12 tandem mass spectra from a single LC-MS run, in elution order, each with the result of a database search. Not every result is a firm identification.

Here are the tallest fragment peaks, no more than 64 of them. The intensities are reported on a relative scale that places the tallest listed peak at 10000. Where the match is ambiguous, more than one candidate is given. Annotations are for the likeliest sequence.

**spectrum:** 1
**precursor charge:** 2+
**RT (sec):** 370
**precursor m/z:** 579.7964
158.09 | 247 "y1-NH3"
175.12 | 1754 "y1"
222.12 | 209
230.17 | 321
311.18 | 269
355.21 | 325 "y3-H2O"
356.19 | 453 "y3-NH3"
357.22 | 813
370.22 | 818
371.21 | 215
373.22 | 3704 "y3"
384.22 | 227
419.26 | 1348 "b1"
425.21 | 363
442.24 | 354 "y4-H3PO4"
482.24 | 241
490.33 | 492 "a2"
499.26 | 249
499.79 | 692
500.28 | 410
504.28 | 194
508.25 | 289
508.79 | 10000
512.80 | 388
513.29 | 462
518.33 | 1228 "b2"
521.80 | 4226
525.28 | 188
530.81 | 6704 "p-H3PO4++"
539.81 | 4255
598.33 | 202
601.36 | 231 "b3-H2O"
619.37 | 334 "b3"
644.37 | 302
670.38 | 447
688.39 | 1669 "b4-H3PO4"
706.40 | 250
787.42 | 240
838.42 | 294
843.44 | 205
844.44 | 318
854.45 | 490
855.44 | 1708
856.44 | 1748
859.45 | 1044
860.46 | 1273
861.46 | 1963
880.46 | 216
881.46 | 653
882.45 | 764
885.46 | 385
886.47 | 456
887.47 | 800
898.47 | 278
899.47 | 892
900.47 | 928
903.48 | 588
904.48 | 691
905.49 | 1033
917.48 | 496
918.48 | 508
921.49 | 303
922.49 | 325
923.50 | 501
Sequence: [TMTpro]-NVTS[Phospho]PTR
ID confidence: confident, 98%
Matched intensity: 29%

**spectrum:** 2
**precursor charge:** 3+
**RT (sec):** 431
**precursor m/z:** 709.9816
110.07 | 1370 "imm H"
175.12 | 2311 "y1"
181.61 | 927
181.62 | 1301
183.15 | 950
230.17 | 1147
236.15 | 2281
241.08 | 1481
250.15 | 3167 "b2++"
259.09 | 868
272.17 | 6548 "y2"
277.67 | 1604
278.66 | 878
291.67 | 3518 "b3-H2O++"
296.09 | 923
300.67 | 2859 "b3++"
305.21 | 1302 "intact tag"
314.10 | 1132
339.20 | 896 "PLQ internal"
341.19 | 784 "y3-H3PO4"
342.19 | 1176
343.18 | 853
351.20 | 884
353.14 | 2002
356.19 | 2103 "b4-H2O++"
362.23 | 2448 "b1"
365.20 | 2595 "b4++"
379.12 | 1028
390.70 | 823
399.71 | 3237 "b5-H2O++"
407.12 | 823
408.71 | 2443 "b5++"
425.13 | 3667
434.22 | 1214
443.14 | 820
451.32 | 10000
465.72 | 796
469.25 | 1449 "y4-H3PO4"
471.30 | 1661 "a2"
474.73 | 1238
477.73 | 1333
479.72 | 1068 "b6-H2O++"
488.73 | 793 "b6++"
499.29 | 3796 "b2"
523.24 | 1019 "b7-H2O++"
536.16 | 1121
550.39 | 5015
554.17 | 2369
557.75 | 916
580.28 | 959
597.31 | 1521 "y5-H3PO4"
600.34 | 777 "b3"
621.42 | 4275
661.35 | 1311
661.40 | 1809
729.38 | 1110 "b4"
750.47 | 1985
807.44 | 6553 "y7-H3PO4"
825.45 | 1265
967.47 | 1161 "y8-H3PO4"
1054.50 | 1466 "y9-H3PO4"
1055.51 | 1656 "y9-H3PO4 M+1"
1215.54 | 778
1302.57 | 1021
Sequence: [TMTpro]-GHTESC[Carbamidomethyl]SC[Carbamidomethyl]PLQQS[Phospho]PR
ID confidence: confident, 99%
Matched intensity: 49%

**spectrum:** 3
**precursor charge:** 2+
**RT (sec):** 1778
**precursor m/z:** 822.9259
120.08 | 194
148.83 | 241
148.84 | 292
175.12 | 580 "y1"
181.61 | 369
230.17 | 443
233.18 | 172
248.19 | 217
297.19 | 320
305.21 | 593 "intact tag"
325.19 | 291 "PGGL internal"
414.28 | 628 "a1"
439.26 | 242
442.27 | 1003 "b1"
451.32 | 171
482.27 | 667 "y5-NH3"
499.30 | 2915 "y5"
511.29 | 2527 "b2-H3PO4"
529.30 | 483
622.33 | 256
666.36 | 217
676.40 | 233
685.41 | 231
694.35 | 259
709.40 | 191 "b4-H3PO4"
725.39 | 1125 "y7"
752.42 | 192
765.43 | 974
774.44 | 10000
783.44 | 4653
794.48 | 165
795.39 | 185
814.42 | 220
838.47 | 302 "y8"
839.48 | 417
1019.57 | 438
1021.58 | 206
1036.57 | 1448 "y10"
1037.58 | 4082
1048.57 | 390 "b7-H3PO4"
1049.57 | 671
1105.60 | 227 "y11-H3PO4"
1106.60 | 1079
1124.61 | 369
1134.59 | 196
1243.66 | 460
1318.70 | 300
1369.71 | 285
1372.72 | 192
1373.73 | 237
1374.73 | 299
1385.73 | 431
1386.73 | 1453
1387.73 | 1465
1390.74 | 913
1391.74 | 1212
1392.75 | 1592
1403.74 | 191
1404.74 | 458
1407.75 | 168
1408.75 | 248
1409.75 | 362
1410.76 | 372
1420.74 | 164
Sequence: [TMTpro]-HS[Phospho]PTLPEPGGLR
ID confidence: confident, 98%
Matched intensity: 25%

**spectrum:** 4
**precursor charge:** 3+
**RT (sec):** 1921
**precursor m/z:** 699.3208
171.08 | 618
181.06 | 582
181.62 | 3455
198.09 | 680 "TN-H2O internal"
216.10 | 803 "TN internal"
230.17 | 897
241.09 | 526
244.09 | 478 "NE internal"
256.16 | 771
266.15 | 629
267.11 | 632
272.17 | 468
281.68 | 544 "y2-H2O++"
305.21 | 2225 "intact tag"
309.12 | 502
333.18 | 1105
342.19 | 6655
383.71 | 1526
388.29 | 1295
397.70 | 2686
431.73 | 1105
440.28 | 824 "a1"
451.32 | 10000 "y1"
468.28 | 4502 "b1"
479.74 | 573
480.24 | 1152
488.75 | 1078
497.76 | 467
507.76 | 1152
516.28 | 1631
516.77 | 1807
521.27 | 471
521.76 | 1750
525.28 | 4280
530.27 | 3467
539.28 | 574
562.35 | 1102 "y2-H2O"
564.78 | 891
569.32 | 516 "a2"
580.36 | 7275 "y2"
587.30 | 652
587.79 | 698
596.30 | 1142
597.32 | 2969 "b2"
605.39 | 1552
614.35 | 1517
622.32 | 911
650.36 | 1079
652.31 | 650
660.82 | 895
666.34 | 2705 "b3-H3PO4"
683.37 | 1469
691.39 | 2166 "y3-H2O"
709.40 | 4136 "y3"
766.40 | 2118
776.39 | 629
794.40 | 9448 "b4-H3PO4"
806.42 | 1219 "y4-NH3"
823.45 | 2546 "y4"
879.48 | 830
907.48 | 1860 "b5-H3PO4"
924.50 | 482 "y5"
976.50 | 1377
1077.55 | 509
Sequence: [TMTpro]-YES[Phospho]QLS[Phospho]TNEEK[TMTpro]
ID confidence: probable, 90%
Runners-up: [TMTpro]-YES[Phospho]QLST[Phospho]NEEK[TMTpro], unlikely, 5%
Positional isomers that this scan does not fully resolve.
Matched intensity: 49%

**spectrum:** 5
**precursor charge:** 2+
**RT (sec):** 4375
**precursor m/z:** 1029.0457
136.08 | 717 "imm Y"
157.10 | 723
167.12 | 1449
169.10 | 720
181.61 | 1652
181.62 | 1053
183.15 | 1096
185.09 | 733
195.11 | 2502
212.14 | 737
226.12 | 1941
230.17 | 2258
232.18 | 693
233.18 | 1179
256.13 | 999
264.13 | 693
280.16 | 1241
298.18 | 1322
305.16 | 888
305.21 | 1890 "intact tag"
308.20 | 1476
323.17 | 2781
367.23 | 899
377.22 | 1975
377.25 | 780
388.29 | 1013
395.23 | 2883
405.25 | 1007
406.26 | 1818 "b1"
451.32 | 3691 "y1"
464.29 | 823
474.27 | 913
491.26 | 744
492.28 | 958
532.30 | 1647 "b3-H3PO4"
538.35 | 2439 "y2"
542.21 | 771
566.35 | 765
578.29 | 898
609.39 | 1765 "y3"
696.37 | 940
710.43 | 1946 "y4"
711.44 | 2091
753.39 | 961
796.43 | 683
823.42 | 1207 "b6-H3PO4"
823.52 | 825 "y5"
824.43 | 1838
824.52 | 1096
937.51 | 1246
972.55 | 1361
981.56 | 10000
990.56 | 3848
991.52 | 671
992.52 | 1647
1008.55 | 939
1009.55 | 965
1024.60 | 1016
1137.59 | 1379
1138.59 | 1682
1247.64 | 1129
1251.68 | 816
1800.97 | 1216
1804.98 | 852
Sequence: [TMTpro]-TGS[Phospho]YGALAEITASK[TMTpro]
ID confidence: confident, 98%
Matched intensity: 19%

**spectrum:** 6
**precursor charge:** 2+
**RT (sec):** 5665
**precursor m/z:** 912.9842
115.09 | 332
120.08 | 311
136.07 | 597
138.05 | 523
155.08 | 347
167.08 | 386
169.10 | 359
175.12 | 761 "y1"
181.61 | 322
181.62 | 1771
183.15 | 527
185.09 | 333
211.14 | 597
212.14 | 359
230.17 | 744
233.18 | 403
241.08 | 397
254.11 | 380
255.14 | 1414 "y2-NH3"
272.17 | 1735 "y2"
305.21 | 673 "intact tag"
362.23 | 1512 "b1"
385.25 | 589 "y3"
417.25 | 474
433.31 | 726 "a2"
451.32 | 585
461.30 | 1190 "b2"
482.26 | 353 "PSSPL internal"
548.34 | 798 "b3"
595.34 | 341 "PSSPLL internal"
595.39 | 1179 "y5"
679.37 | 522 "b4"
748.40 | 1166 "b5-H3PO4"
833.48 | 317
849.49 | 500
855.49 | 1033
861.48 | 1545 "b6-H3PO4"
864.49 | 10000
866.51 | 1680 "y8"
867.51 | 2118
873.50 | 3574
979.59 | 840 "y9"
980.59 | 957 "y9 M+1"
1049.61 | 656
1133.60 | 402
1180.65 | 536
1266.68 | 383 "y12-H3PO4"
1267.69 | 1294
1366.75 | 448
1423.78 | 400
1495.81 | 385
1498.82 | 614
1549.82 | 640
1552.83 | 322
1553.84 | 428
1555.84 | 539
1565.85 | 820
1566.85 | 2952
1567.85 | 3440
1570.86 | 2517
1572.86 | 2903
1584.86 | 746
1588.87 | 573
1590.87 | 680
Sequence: [TMTpro]-GVSMS[Phospho]LPSSPLLPR
ID confidence: confident, 99%
Matched intensity: 27%

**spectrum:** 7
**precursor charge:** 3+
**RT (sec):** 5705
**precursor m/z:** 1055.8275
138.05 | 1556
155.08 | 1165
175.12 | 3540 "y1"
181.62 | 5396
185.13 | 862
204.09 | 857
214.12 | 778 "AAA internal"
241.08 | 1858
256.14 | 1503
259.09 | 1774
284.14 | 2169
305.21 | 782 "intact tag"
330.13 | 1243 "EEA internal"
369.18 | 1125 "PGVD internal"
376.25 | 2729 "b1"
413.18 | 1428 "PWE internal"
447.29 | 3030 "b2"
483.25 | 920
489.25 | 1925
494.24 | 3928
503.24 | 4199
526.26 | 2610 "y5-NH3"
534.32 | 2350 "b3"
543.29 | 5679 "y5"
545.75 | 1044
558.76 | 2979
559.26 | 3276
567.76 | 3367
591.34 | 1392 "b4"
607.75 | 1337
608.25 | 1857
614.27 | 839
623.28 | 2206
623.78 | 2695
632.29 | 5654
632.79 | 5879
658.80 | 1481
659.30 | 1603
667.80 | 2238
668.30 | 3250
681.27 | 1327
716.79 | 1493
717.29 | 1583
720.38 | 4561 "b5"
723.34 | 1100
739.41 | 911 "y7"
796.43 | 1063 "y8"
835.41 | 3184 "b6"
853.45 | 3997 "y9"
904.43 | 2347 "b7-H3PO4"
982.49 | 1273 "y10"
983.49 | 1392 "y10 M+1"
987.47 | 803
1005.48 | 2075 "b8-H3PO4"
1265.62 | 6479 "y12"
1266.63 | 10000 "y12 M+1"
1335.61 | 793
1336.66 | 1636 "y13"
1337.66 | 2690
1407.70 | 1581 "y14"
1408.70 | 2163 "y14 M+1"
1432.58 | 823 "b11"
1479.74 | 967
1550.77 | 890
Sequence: [TMTpro]-AASGEDS[Phospho]TEEALAAAAAPWEGGPVPGVDR
ID confidence: probable, 85%
Runners-up: [TMTpro]-AASGEDST[Phospho]EEALAAAAAPWEGGPVPGVDR, unlikely, 15%
Positional isomers that this scan does not fully resolve.
Matched intensity: 47%

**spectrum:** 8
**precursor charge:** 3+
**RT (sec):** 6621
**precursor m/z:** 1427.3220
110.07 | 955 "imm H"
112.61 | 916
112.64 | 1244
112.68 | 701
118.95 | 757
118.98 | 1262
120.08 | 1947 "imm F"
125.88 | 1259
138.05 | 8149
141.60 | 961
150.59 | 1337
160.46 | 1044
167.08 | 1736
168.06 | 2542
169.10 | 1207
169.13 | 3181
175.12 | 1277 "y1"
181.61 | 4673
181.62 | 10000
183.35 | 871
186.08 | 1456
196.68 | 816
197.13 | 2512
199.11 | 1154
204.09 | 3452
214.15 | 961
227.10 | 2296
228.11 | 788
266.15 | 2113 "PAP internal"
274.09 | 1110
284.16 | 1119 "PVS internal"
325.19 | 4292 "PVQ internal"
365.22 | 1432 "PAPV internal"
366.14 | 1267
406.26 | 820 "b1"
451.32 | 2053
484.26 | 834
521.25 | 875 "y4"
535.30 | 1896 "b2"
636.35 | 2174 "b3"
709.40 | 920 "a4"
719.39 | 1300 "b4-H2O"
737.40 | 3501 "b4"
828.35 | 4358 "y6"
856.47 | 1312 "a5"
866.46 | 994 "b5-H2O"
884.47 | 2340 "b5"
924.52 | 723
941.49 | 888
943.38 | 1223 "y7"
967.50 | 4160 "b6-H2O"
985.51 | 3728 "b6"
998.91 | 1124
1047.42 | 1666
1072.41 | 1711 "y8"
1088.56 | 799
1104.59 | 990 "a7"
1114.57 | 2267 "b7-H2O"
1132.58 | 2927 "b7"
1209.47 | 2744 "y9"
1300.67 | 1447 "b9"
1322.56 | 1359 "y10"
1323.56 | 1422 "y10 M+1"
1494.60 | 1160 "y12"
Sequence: [TMTpro]-TETTFTFPAPVQPVSLPS[Phospho]PTSTDGDIHEDFC[Carbamidomethyl]SVC[Carbamidomethyl]R
ID confidence: possible, 45%
Runners-up: [TMTpro]-TETTFTFPAPVQPVS[Phospho]LPSPTSTDGDIHEDFC[Carbamidomethyl]SVC[Carbamidomethyl]R, unlikely, 15%; [TMTpro]-TETTFTFPAPVQPVSLPSPTS[Phospho]TDGDIHEDFC[Carbamidomethyl]SVC[Carbamidomethyl]R, unlikely, 15%; [TMTpro]-TETTFTFPAPVQPVSLPSPTST[Phospho]DGDIHEDFC[Carbamidomethyl]SVC[Carbamidomethyl]R, unlikely, 10%; anything else, unlikely, 15%
Positional isomers that this scan does not fully resolve.

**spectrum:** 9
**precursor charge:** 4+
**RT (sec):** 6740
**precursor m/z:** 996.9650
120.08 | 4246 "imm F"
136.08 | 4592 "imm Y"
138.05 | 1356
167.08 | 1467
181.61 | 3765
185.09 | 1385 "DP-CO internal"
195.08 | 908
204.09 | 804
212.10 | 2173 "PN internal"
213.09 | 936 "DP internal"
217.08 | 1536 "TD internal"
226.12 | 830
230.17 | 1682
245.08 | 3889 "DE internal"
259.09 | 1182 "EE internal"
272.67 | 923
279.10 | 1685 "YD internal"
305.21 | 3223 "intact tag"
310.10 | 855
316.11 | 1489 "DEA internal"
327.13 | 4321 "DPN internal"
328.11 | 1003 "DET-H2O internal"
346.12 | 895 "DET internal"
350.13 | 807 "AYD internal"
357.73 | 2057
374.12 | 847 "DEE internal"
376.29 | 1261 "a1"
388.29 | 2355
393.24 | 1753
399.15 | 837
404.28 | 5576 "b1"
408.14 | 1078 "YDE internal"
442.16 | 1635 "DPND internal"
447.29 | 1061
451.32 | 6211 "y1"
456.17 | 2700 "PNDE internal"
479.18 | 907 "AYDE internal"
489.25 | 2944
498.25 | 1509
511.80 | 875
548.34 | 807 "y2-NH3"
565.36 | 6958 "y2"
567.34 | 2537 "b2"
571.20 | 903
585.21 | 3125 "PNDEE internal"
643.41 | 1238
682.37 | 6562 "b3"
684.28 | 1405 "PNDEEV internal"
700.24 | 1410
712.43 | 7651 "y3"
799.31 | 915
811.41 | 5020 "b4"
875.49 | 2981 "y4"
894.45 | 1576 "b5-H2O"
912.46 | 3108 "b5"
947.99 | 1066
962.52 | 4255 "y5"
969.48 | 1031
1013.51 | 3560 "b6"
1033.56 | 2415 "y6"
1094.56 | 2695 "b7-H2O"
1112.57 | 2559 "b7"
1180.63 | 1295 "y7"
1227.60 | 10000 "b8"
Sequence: [TMTpro]-VYDETTVDPNDEEVAYDEATDEFASYFNK[TMTpro]
ID confidence: confident, 99%
Matched intensity: 79%

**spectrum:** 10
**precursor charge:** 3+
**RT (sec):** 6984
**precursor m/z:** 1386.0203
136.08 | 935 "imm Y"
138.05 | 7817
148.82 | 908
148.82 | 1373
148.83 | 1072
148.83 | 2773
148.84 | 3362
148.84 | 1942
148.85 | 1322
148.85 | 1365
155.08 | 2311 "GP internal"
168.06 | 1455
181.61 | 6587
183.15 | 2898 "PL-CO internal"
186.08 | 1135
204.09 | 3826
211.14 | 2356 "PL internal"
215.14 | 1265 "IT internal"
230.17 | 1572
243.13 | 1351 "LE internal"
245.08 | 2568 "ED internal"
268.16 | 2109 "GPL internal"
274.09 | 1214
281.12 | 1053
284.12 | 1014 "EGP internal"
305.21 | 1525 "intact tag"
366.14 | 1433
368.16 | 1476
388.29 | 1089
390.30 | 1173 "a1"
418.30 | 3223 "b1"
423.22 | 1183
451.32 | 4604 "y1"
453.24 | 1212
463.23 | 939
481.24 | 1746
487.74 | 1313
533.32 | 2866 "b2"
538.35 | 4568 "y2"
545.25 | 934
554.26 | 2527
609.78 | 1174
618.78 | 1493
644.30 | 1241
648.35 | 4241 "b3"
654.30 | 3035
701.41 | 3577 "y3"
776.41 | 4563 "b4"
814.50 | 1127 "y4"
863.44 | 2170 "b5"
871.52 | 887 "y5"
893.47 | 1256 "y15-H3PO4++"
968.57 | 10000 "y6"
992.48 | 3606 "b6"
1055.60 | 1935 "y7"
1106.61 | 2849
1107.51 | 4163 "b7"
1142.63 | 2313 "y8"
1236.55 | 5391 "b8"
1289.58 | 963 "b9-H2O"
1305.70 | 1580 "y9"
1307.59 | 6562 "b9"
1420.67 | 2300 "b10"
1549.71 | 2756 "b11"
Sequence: [TMTpro]-LDDQSEDEALELEGPLITPGS[Phospho]GSIYSSPGLYSK[TMTpro]
ID confidence: possible, 45%
Runners-up: [TMTpro]-LDDQSEDEALELEGPLITPGSGS[Phospho]IYSSPGLYSK[TMTpro], possible, 45%; [TMTpro]-LDDQSEDEALELEGPLIT[Phospho]PGSGSIYSSPGLYSK[TMTpro], unlikely, 5%
Positional isomers that this scan does not fully resolve.

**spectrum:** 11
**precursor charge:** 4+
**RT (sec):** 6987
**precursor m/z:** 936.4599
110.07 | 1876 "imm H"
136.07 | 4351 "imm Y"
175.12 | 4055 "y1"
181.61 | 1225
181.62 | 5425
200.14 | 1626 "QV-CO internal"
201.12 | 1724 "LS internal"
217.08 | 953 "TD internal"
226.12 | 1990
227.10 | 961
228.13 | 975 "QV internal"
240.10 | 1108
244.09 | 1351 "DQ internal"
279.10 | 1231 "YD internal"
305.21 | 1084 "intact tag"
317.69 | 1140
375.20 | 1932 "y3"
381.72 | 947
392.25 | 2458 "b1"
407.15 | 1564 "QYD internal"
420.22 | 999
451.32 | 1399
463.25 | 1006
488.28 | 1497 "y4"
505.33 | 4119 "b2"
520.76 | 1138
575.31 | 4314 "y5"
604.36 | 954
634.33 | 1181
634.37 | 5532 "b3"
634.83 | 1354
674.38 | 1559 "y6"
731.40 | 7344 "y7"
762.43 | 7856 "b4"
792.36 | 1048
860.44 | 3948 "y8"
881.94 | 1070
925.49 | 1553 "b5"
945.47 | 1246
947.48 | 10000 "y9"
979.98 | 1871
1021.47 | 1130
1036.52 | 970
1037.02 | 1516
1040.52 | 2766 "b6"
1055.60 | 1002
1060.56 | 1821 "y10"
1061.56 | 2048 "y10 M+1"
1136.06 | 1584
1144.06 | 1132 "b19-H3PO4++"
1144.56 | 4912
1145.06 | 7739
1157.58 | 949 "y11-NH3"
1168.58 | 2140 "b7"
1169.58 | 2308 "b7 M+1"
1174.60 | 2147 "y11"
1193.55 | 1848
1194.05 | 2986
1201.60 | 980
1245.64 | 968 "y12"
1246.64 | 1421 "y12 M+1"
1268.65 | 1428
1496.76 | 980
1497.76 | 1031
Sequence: [TMTpro]-SLEQYDQVLDGAHGAS[Phospho]LTDLANLSEGVSLAER
ID confidence: likely, 75%
Runners-up: [TMTpro]-SLEQYDQVLDGAHGASLT[Phospho]DLANLSEGVSLAER, unlikely, 25%
Positional isomers that this scan does not fully resolve.

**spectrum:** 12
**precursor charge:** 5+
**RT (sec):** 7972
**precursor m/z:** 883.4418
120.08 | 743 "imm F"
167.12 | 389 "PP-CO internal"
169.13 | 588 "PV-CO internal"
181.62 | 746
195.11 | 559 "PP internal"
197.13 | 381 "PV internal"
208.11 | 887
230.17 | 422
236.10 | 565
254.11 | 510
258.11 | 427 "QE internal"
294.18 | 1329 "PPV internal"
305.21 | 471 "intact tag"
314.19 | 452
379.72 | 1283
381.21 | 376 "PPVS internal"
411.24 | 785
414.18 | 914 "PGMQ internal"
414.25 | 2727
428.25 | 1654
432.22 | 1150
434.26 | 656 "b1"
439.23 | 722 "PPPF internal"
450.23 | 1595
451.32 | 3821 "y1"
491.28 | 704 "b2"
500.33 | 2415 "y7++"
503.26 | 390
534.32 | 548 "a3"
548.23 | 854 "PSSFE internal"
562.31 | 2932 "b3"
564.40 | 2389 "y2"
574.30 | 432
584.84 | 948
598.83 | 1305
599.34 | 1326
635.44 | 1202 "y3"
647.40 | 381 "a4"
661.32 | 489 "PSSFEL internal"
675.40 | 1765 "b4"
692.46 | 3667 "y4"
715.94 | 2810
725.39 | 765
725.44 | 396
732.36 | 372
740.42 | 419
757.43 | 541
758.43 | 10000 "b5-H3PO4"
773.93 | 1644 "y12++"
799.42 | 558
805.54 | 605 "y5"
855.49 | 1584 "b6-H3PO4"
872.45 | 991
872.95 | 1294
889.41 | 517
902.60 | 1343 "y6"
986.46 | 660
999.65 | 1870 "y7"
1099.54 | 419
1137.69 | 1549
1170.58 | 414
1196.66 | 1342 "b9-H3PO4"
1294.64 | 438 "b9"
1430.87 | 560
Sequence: [TMTpro]-EGALT[Phospho]PPPFPSSFELAQENGPGMQPPVSS[Phospho]PPLGALK[TMTpro]
ID confidence: likely, 65%
Runners-up: [TMTpro]-EGALT[Phospho]PPPFPSSFELAQENGPGMQPPVS[Phospho]SPPLGALK[TMTpro], unlikely, 20%
Positional isomers that this scan does not fully resolve.

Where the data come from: Sample from Homo sapiens. Sample conditions: strain: RPE1; material: cells; tmt mix: wild type and Cdh1 mutant, barasertib and untreated. The proteins were cleaved with trypsin. Acquisition: HCD on Orbitrap Eclipse.